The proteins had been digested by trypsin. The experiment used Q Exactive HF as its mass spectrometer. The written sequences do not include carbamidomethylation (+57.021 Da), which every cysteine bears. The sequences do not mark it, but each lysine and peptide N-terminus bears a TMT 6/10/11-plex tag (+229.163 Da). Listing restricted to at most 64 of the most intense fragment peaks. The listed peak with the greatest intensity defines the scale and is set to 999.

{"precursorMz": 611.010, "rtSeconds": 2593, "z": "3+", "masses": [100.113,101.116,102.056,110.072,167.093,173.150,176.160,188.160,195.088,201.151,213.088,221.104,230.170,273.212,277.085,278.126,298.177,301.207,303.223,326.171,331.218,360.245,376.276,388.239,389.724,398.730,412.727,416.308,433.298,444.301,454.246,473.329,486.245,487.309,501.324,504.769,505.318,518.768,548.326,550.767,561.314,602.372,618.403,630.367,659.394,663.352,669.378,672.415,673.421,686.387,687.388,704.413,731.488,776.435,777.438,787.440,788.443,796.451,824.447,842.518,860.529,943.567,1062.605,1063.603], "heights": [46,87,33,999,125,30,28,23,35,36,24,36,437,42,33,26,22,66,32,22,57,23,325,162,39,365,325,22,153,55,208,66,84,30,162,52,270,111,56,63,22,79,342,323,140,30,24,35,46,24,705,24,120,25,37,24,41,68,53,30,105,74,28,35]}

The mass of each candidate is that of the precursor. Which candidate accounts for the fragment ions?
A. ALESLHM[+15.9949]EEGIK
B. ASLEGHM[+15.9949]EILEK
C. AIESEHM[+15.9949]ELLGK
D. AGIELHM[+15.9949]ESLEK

B.

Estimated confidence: 99%
Marked peaks: imm. E = 102.056, imm. H = 110.072, internal GH-CO = 167.093, internal GH = 195.088, cleaved tag = 230.170, a1 = 273.212, internal M[+15.9949]E = 277.085, b1 = 301.207, a2 = 360.245, y1 = 376.276, b2 = 388.239, b6^2 = 412.727, a3 = 473.329, b7^2 = 486.245, y2-H2O = 487.309, b3 = 501.324, y2 = 505.318, b8^2 = 550.767, a4 = 602.372, y3 = 618.403, b4 = 630.367, a5 = 659.394, b5-H2O = 669.378, b5 = 687.388, y4 = 731.488, a6 = 796.451, b6 = 824.447, y5-H2O = 842.518, y5 = 860.529, y6-CH4SO = 943.567